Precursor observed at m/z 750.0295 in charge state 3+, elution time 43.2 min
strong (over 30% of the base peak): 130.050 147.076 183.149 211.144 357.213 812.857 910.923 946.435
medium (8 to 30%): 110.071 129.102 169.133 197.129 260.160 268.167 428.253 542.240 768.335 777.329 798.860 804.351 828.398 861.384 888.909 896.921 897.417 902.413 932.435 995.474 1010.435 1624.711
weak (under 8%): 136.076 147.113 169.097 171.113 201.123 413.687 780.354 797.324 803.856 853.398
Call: DGKWQNVHFHC[Carbamidomethyl]SGAPVAPLQ
Confidence: probable, 90%
Other contenders: none
Calculated mass: 2247.0644 Da; Error: +1.0 ppm; Matched intensity: 78%; Order taken from the database: D1-V7, H8-A14
Fragment annotation: 812.857 b14(2+), 357.213 y3, 147.076 y1, 946.435 b17(2+), 130.050 y1-NH3, 910.923 b16(2+), 183.149 internal-PL-CO, 211.144 internal-PL, 260.160 y2, 861.384 b15(2+), 169.133 internal-PV-CO, 110.071 Imm-H, 428.253 y4, 197.129 internal-PV, 268.167 internal-APV, 804.351 b14-NH3(2+), 1624.711 b14, 768.335 b13-H2O(2+), 828.398 b7, 902.413 b16-NH3(2+), 803.856 b14-H2O(2+), 169.097 internal-AP, 171.113 internal-VA

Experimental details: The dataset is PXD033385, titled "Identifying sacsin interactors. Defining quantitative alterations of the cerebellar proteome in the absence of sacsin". Species in the dataset: Homo sapiens and Mus musculus. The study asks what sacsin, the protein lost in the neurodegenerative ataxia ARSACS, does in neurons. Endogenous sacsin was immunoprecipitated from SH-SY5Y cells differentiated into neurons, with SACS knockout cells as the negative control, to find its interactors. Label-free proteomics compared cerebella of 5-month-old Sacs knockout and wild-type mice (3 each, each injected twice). The sample: strain: C57BL/6; material: cerebellum; genotype: Sacs knockout; extract: whole tissue lysate (8 M urea); method: Orbitrap Exploris 480. Digestion of the proteins employed trypsin. Frag. method: HCD.